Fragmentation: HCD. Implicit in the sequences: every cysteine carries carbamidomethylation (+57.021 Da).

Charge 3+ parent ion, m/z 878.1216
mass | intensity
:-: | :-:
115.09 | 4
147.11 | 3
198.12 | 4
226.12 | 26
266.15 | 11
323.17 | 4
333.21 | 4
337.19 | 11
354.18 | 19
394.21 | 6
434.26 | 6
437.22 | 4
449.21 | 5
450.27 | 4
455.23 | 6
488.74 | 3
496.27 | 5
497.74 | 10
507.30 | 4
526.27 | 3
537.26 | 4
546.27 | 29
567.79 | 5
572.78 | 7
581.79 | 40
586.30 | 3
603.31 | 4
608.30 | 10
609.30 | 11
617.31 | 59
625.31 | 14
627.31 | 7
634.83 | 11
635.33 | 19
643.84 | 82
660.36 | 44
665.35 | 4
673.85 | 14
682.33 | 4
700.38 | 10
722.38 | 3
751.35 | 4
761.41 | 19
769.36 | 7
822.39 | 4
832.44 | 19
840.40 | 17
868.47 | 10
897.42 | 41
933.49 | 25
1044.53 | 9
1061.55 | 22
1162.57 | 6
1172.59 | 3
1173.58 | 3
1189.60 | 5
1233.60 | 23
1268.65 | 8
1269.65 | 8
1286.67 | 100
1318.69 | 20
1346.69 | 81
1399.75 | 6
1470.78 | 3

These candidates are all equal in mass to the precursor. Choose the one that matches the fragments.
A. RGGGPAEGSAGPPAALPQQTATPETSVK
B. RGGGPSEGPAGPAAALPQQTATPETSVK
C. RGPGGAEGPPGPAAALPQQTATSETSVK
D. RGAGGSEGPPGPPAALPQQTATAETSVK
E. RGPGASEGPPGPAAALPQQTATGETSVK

(A)
Looking at matched b and y ions, we get 31 for A, 22 for B, 8 for C, 4 for D and 4 for E.

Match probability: 0.99
Explained peaks: {"y12": 1286.67, "y12^2": 643.84, "b16": 1346.69, "b15^2": 617.31, "y6": 660.36, "b11": 897.42, "b14^2": 581.79, "b13^2": 546.27, "internal PQ": 226.12, "y9": 933.49, "b15": 1233.60, "y10": 1061.55, "a16": 1318.69, "y12-17^2": 635.33, "y8": 832.44, "y7": 761.41, "internal PQQ": 354.18, "b10": 840.40, "b16^2": 673.85, "b7": 625.31, "internal PPA": 266.15, "y12-18^2": 634.83, "internal PPAA": 337.19, "y17^2": 868.47, "y13^2": 700.38, "b12^2": 497.74, "b15-18^2": 608.30, "y10-17": 1044.53, "y12-17": 1269.65, "y12-18": 1268.65, "internal PQQTAT": 627.31, "b14-18^2": 572.78, "b9": 769.36, "y13": 1399.75, "b14": 1162.57, "internal PQQT": 455.23, "y4": 434.26, "b11^2": 449.21, "y11": 1189.60, "b6": 496.27, "internal PPAAL": 450.27, "internal AGPP": 323.17, "b13-18^2": 537.26, "y3": 333.21, "b10-18": 822.39, "b8": 682.33, "internal PQ-28": 198.12, "b9-18": 751.35, "y11-17": 1172.59, "y14": 1470.78, "internal PQQTA": 526.27, "y11-18^2": 586.30, "b17^2": 722.38, "y1": 147.11, "b12-18^2": 488.74}